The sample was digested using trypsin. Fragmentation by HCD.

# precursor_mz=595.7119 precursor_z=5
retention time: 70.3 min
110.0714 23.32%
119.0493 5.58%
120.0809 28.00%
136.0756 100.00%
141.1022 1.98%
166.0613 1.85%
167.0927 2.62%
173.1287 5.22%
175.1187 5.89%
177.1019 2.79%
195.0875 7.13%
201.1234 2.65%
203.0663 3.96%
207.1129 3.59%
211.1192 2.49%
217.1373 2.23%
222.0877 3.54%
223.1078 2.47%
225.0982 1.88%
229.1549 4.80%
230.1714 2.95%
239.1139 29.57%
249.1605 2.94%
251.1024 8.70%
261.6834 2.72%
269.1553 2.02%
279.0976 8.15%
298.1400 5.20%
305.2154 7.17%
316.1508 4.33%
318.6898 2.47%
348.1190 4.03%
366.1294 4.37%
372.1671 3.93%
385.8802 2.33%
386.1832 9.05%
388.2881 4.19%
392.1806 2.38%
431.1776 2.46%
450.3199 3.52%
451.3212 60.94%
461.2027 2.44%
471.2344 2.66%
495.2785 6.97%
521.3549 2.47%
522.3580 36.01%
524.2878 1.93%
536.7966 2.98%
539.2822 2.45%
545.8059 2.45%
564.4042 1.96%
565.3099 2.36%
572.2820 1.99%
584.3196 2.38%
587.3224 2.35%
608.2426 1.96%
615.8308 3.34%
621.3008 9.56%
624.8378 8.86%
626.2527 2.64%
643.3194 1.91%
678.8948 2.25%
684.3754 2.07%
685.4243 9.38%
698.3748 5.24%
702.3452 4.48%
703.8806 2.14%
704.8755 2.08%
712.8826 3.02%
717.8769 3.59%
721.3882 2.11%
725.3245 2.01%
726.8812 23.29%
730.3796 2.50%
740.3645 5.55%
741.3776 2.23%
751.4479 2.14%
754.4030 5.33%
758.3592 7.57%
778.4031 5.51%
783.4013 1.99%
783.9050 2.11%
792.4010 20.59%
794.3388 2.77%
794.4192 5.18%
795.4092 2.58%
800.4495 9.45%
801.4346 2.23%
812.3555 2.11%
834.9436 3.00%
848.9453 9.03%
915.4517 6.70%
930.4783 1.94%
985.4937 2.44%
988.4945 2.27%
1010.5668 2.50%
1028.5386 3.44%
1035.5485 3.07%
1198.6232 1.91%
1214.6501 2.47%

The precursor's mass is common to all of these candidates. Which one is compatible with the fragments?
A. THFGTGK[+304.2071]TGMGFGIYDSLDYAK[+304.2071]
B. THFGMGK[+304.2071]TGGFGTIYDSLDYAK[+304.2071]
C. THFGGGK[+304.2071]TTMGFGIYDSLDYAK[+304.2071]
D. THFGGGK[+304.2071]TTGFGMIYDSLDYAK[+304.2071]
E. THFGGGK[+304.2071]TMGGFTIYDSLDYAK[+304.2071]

It's D: THFGGGK[+304.2071]TTGFGMIYDSLDYAK[+304.2071]. Matches (b and y ions) = 10 for A, 10 for B, 12 for C, 15 for D and 12 for E.

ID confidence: 0.99
Peak labels:
* 110.0714 = imm(H)
* 120.0809 = imm(F)
* 136.0756 = imm(Y)
* 173.1287 = internal SL-CO
* 201.1234 = internal SL
* 203.0663 = internal DS
* 211.1192 = a2
* 239.1139 = b2
* 251.1024 = internal YD-CO
* 261.6834 = y2²⁺
* 279.0976 = internal YD
* 298.1400 = internal DSL-H2O
* 305.2154 = tag ion
* 316.1508 = internal DSL
* 348.1190 = internal YDS-H2O
* 366.1294 = internal YDS
* 386.1832 = b3
* 392.1806 = internal IYD
* 431.1776 = internal DSLD
* 451.3212 = y1
* 495.2785 = b7²⁺
* 522.3580 = y2
* 536.7966 = b8-H2O²⁺
* 545.8059 = b8²⁺
* 587.3224 = b9-H2O²⁺
* 615.8308 = b10-H2O²⁺
* 624.8378 = b10²⁺
* 685.4243 = y3
* 698.3748 = b11²⁺
* 717.8769 = b12-H2O²⁺
* 726.8812 = b12²⁺
* 783.4013 = b13-H2O²⁺
* 783.9050 = b13-H2O²⁺ 13C
* 792.4010 = b13²⁺
* 800.4495 = y4
* 848.9453 = b14²⁺
* 930.4783 = b15²⁺